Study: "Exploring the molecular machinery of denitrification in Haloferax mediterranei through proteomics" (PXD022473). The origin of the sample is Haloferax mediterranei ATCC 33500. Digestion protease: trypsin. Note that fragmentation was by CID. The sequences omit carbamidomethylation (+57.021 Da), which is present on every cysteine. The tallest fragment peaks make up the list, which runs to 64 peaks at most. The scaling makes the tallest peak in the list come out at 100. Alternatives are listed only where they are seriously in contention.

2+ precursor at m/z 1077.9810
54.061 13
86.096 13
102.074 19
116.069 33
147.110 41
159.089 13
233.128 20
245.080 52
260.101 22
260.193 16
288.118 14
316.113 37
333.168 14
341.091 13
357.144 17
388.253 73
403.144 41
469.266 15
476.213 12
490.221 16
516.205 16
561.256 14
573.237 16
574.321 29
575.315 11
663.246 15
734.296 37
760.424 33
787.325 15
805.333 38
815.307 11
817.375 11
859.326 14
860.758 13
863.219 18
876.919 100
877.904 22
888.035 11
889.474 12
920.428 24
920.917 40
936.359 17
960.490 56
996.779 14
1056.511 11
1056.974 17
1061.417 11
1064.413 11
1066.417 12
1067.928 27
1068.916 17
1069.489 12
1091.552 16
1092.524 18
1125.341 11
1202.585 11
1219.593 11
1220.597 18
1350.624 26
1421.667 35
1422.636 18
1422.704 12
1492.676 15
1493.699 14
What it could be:
1. DEASPYAAMQMAESVADQIK	99%
Mods: none; Calculated mass: 2153.9609 Da; Mass error: -6.2 ppm; Explained intensity: 54%; Bonds covered: 14 of 19; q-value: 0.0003; Protein: Small ribosomal subunit protein uS11 (rps11P, I3R8A7); Location: 49-68; Protein's organism: Haloferax mediterranei; Neutral mass: 2153.947 Da; Order taken from the database: D1-E2, P5-A7, S14-V15, A16-D17
Assignments: {"86.096": "imm L/I", "147.110": "y1", "245.080": "b2", "260.193": "y2", "288.118": "a3", "316.113": "b3", "388.253": "y3", "403.144": "b4", "574.321": "y5", "734.296": "b7", "760.424": "y7", "787.325": "b8-H2O", "805.333": "b8", "876.919": "y16^2+", "889.474": "y8", "920.428": "y17^2+", "936.359": "b9", "960.490": "y9", "1069.489": "p-NH3^2+", "1091.552": "y10", "1202.585": "y11-NH3", "1219.593": "y11", "1350.624": "y12", "1421.667": "y13"}